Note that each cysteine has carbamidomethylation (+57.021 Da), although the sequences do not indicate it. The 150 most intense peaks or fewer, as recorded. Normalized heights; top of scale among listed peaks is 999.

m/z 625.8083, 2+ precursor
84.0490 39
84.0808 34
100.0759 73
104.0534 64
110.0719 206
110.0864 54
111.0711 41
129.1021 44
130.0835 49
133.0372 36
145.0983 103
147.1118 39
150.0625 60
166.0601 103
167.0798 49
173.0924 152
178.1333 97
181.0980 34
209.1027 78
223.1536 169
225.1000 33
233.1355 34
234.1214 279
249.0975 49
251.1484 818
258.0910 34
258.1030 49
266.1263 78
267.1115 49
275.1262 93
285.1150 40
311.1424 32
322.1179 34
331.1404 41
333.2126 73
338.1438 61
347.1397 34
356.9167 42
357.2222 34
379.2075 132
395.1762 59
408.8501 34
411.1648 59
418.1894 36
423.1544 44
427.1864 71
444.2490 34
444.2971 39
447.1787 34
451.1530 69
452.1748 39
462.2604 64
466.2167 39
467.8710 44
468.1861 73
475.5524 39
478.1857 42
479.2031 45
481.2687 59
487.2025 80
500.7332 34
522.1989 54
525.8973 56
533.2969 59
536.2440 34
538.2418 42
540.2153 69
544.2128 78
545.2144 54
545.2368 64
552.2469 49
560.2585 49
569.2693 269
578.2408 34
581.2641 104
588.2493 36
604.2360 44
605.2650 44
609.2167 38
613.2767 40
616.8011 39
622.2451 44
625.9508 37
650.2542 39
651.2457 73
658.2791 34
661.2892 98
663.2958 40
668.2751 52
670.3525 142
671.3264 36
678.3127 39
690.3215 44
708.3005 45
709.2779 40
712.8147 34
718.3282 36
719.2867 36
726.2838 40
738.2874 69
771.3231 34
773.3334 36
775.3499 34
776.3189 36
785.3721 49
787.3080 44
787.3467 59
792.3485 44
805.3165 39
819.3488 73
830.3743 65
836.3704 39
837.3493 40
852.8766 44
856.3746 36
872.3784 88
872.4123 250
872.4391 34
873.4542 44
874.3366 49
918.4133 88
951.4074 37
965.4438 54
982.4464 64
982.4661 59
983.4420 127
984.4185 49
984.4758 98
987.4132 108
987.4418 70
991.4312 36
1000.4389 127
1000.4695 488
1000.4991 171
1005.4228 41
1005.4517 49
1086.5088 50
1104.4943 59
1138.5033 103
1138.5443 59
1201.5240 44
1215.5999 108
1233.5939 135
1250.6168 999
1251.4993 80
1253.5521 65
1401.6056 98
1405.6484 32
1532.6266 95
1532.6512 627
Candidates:
- LHQSDHAESVK [99%]
Elemental formula: C52H83N17O19; Matched intensity: 41%; Observed mass: 1249.602 Da; Order taken from the database: none
Assigned peaks: immonium K-17 at 84.0808; immonium H at 110.0719; y1-18 at 129.1021; y1-17 at 130.0835; y1 at 147.1118; a2 at 223.1536; b2-18 at 233.1355; b2 at 251.1484; y3 at 333.2126; int. HAE at 338.1438; b3 at 379.2075; b7^2 at 395.1762; int. SDHA at 411.1648; y4-18 at 444.2490; y4 at 462.2604; int. HQSD at 468.1861; y9^2 at 500.7332; y5 at 533.2969; y10-18^2 at 560.2585; y10^2 at 569.2693; b5 at 581.2641; p-18^2 at 616.8011; y6 at 670.3525; b6 at 718.3282; b7-18 at 771.3231; y7 at 785.3721; y8 at 872.4123; b8 at 918.4133; y9-18 at 982.4661; y9-17 at 983.4420; b9-18 at 987.4418; y9 at 1000.4695; b9 at 1005.4517; b10-18 at 1086.5088; b10 at 1104.4943; p at 1250.6168

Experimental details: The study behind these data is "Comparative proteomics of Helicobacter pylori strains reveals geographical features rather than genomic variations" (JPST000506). The sample: organism: Helicobacter pylori. The enzyme used for digestion was trypsin.